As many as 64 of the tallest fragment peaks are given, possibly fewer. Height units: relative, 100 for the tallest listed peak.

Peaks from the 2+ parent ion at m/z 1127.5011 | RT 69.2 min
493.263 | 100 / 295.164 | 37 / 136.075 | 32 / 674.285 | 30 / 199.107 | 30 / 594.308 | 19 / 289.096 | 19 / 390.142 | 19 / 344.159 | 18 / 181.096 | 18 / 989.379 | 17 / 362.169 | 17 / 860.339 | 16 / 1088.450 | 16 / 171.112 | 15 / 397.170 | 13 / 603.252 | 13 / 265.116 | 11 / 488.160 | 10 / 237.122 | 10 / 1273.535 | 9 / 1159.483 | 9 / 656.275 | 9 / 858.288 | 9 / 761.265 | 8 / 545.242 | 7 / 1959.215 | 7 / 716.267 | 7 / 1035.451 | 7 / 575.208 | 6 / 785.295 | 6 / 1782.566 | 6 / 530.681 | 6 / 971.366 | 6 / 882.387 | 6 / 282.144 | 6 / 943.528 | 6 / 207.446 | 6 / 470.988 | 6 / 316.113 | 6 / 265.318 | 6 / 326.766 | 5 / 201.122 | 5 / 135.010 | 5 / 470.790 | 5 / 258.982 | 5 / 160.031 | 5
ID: EVADEGDC(cam)LVAGGVC(cam)QTPTYL (prob. 0.90)
Mods: carbamidomethylation on C8 and carbamidomethylation on C15; Molecular formula: C94H148N24O36S2; Precursor mass error: -2.4 ppm; Matched intensity: 72%; Cleavages seen: 9 of 20; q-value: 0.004; Protein match: Betaine--homocysteine S-methyltransferase 1-like (LOC116294619, A0A6P8HSE7); Protein positions: 103-123; Precursor neutral mass: 2252.988 Da
Annotation:
493.263 | 100 y4 / 295.164 | 37 y2 / 136.075 | 32 immonium Y / 674.285 | 30 n/a / 199.107 | 30 internal TP / 594.308 | 19 y5 / 289.096 | 19 internal C(cam)Q / 390.142 | 19 internal C(cam)QT / 344.159 | 18 internal PTY-H2O / 181.096 | 18 internal TP-H2O / 989.379 | 17 b9 / 362.169 | 17 internal PTY / 860.339 | 16 n/a / 1088.450 | 16 b10 / 171.112 | 15 internal VA / 397.170 | 13 b4-H2O / 603.252 | 13 n/a / 265.116 | 11 internal TY / 488.160 | 10 n/a / 237.122 | 10 internal TY-CO / 1273.535 | 9 b13 / 1159.483 | 9 b11 / 656.275 | 9 n/a / 858.288 | 9 b8-H2O / 761.265 | 8 n/a / 545.242 | 7 n/a / 1959.215 | 7 n/a / 716.267 | 7 b7 / 1035.451 | 7 n/a / 575.208 | 6 n/a / 785.295 | 6 n/a / 1782.566 | 6 n/a / 530.681 | 6 n/a / 971.366 | 6 b9-H2O / 882.387 | 6 y7 / 282.144 | 6 b3-H2O / 943.528 | 6 n/a / 207.446 | 6 n/a / 470.988 | 6 n/a / 316.113 | 6 internal ADE / 265.318 | 6 n/a / 326.766 | 5 n/a / 201.122 | 5 a2 / 135.010 | 5 n/a / 470.790 | 5 n/a / 258.982 | 5 n/a / 160.031 | 5 n/a

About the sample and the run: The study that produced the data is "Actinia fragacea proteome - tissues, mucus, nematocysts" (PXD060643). The sample comes from Actinia fragacea. Conditions of this sample: extract: SDT buffer protein extract, trypsin digest. Protease: trypsin. What were the spectra measured on? Q Exactive HF.